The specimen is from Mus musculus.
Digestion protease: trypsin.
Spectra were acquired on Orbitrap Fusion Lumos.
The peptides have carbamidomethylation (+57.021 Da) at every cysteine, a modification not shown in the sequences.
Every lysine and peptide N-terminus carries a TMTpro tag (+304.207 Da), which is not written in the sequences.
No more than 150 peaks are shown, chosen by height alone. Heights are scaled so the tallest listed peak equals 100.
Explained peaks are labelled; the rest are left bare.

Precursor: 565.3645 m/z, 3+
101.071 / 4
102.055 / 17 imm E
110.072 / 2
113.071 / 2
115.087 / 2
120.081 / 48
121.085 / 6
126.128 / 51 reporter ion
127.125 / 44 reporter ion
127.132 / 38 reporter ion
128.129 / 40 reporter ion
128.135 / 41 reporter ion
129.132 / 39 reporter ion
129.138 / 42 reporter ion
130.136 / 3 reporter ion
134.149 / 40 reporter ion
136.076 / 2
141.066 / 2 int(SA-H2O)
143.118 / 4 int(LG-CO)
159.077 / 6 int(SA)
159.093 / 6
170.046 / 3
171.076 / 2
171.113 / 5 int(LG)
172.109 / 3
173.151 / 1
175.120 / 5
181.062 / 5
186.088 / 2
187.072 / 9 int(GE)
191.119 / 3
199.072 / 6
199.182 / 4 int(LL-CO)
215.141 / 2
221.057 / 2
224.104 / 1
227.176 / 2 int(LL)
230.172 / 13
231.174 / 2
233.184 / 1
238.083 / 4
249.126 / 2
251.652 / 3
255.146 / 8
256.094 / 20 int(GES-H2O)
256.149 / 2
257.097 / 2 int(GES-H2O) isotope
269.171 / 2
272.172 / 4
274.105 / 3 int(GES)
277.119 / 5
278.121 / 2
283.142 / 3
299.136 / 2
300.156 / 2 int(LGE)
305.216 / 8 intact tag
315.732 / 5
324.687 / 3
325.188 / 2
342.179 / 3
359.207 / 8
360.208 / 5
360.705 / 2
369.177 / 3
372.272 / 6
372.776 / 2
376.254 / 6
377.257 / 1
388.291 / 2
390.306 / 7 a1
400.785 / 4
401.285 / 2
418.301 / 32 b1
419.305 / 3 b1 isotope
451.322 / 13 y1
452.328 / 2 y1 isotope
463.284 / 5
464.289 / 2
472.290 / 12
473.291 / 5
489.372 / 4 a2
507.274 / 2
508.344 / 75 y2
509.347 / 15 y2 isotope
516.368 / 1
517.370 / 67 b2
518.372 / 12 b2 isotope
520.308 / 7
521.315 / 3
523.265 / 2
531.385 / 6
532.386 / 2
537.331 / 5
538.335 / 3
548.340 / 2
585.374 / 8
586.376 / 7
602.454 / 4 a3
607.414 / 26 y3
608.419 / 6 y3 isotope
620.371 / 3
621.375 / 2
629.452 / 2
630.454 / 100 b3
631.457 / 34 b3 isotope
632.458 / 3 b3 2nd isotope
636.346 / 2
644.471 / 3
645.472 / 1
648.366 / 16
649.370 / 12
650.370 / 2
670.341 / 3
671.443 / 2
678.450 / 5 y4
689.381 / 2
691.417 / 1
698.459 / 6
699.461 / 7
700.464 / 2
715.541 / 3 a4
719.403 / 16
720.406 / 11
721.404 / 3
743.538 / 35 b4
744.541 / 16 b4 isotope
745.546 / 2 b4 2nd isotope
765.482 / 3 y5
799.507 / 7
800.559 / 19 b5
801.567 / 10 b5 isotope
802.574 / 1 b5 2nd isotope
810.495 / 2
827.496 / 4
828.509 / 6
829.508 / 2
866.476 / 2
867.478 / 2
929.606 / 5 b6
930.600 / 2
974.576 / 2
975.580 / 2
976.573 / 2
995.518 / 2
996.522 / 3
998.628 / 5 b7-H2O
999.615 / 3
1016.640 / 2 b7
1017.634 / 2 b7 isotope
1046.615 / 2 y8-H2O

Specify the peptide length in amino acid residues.
It has 11 residues.

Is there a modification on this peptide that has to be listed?
Modifications to report: none.

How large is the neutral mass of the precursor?
Evaluating 3 × (m/z − 1.00728) gives 1693.072 Da.

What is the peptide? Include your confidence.
LVLLGESAVGK (high)
Probably mixed in: ASGQAFELILSPR, charge 3, m/z 564.99; its peaks: y1 175.120, y2 272.172, y3 359.207, b2 463.284, y4 472.290, b3 520.308, y5 585.374, b4 648.366, y6 698.459, b5 719.403, b6 866.476, y8 974.576, b7 995.518